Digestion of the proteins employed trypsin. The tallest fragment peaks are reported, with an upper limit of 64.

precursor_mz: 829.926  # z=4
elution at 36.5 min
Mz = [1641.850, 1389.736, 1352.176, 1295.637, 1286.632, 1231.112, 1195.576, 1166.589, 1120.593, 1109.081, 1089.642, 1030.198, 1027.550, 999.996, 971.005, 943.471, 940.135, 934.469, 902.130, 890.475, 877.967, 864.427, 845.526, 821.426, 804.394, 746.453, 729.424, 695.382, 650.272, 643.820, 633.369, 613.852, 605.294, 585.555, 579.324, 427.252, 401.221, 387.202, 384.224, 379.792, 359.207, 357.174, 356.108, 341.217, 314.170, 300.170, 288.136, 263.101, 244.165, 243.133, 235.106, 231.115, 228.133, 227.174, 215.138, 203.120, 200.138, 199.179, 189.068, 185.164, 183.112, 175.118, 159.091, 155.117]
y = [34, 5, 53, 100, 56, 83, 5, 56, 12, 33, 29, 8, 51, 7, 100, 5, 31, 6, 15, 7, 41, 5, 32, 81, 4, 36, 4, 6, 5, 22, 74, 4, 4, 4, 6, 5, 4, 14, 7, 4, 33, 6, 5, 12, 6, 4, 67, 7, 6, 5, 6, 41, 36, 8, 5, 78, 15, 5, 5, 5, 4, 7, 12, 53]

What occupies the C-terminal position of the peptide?
Residue: arginine (R).

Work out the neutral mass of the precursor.
Take the m/z, subtract 1.00728, multiply what remains by 4, and you get 3315.675 Da.

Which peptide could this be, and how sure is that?
VMGVINLEEDYIWIHDYHLMVLPTFLR
P(correct): 0.99
Other contenders: none

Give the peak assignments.
159.09 → W immonium
175.12 → y(1)
189.07 → int MG
200.14 → int IN-CO
203.12 → a(2)
215.14 → int LE-CO
228.13 → int IN
231.12 → b(2)
243.13 → int LE
288.14 → b(3)
300.17 → int IW
341.22 → int INL
357.17 → int NLE
359.21 → a(4)
384.22 → int GVIN
387.20 → b(4)
401.22 → int MGVI
613.85 → y(10)(2+)
633.37 → y(5)
695.38 → y(11)(2+)
729.42 → y(6)-NH3
746.45 → y(6)
821.43 → y(13)(2+)
845.53 → y(7)
877.97 → y(14)(2+)
971.01 → y(15)(2+)
1027.55 → y(16)(2+)
1089.64 → y(9)
1109.08 → y(17)(2+)
1166.59 → y(18)(2+)
1231.11 → y(19)(2+)
1286.63 → y(20)-H2O(2+)
1295.64 → y(20)(2+)
1352.18 → y(21)(2+)
1641.85 → y(13)